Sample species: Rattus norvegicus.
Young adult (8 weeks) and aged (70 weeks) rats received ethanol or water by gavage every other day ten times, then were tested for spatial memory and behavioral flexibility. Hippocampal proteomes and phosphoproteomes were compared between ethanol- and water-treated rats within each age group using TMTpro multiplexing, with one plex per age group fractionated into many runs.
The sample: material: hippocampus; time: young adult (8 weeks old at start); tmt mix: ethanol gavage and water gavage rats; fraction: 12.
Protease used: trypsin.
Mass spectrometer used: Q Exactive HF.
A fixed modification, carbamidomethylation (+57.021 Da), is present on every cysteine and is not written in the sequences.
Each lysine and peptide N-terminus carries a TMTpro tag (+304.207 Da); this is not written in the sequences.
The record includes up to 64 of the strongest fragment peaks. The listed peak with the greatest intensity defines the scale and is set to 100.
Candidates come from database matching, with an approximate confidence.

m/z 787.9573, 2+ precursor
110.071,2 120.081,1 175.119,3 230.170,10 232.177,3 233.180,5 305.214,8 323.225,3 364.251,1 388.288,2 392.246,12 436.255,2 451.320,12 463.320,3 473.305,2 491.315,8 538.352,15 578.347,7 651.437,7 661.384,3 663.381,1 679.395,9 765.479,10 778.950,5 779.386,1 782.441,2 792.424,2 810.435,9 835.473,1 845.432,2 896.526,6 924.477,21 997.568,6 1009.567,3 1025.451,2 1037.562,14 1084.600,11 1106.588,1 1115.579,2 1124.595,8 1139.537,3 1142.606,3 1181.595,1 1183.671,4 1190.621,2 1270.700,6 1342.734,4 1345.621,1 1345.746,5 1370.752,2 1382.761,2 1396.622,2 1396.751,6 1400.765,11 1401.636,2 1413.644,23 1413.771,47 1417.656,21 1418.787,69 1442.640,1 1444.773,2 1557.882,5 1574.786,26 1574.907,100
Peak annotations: [(305.214, "intact tag"), (364.251, "a1"), (392.246, "b1"), (451.320, "y1"), (463.320, "a2"), (473.305, "b2-H2O"), (491.315, "b2"), (538.352, "y2"), (578.347, "b3"), (651.437, "y3"), (661.384, "b4-H2O"), (679.395, "b4"), (765.479, "y4"), (778.950, "prec-H2O(2+)"), (782.441, "a5"), (792.424, "b5-H2O"), (810.435, "b5"), (896.526, "y5"), (924.477, "b6"), (997.568, "y6"), (1009.567, "a7"), (1037.562, "b7"), (1084.600, "y7"), (1106.588, "b8-H2O"), (1124.595, "b8"), (1183.671, "y8"), (1574.907, "prec")]
Best hit: SVSTMNLSK 0.99
Modifications: only the fixed ones
Chemical formula: C55[13C]14H121N13[15N]4O21S
Theoretical neutral mass: 1573.8995 Da
Mass error: +0.4 ppm
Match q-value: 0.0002